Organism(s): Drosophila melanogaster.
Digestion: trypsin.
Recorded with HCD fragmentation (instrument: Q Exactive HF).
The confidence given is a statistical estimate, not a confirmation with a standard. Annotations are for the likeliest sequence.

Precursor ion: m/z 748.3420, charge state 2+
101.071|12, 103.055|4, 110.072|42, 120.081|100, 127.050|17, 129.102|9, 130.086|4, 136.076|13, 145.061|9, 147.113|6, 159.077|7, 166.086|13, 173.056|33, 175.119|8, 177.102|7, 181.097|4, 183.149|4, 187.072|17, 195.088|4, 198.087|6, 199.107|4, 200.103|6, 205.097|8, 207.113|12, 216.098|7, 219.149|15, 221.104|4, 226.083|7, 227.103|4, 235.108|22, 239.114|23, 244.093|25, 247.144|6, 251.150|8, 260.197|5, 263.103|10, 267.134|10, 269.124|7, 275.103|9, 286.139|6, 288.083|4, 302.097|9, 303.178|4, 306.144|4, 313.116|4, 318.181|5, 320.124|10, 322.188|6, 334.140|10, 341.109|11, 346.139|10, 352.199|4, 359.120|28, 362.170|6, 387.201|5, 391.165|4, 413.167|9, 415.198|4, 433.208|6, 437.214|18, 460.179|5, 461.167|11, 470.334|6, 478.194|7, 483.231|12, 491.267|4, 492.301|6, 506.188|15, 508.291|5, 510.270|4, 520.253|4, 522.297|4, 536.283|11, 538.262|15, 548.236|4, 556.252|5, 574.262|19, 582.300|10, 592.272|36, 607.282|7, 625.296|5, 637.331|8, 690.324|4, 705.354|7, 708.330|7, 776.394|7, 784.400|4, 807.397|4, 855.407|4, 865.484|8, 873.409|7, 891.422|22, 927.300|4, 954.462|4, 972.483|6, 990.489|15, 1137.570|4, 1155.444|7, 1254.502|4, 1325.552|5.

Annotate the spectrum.
* 110.072 = immonium H
* 120.081 = immonium F
* 145.061 = a2
* 159.077 = internal DA-CO
* 166.086 = y1
* 173.056 = b2
* 187.072 = internal DA
* 216.098 = a3
* 219.149 = internal FV-CO
* 221.104 = internal HT-H2O
* 226.083 = b3-H2O
* 235.108 = internal DF-CO
* 239.114 = internal HT
* 244.093 = b3
* 247.144 = internal FV
* 251.150 = internal IH
* 263.103 = internal DF
* 267.134 = y2
* 286.139 = internal VDA
* 302.097 = internal DAD
* 322.188 = internal AIH
* 334.140 = internal ADF
* 341.109 = b4-H2O
* 352.199 = internal IHT
* 359.120 = b4
* 362.170 = internal DFV
* 433.208 = internal ADFV
* 437.214 = internal DAIH
* 478.194 = a5
* 506.188 = b5
* 574.262 = y5-H2O
* 592.272 = y5
* 705.354 = y6
* 776.394 = y7
* 873.409 = y8-H2O
* 891.422 = y8
* 972.483 = y9-H2O
* 990.489 = y9

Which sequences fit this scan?
#1 GDADFVDAIHTSTF | 99%

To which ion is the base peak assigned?
m/z 120.081 represents immonium F, namely the immonium ion of phenylalanine.

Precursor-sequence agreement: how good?
The deviation from the calculated m/z of 748.3386 is +4.5 ppm.

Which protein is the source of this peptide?
Vitellogenin-3 (Yp3, P06607), residues 291 to 304 (shared; other genes: 1).

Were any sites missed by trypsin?
No.